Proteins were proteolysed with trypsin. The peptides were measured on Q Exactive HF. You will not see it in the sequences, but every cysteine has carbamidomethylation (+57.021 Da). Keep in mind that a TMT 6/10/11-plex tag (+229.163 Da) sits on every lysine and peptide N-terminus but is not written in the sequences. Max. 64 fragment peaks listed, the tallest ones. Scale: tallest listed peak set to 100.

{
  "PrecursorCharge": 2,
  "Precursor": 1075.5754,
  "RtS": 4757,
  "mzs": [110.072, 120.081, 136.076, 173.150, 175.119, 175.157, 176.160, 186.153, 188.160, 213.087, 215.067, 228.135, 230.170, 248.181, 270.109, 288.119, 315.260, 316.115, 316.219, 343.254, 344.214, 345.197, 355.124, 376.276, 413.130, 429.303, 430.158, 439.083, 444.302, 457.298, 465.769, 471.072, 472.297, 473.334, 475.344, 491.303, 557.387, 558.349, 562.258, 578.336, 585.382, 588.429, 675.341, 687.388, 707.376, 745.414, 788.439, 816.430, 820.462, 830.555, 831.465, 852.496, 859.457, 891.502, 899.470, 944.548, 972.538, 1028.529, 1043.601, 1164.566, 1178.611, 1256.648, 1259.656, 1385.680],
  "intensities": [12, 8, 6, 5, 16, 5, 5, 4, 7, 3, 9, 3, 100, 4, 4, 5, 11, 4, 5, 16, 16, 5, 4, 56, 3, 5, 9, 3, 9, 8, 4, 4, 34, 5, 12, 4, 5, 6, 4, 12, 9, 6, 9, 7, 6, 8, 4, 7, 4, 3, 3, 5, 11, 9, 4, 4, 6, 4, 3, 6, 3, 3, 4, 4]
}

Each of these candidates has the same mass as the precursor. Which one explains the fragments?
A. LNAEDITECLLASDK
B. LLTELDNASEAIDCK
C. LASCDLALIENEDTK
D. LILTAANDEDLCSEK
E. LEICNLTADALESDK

E
How many b and y ions does each candidate match? 5 for A, 3 for B, 3 for C, 2 for D and 14 for E.

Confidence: secure, 99%
Fragment matches:
whole tag: 230.170
y1: 376.276
b2: 472.297
b1: 343.254
y3: 578.336
a1: 315.260
b5: 859.457
b3: 585.382
a2: 444.302
y6: 891.502
b4: 745.414
b6: 972.538
y4: 707.376
a3: 557.387
TAD internal: 288.119
b9: 1259.656
TAD-H2O internal: 270.109
y5: 820.462
y2: 491.303
a6: 944.548
y9: 1178.611
a5: 831.465
Probable second peptide in the scan: NLTEEM[+15.9949]AGLDEIIVK (2+), giving b2 457.298, y2 475.344, b3 558.349, y3 588.429, b4 687.388, b5 816.430, y5 830.555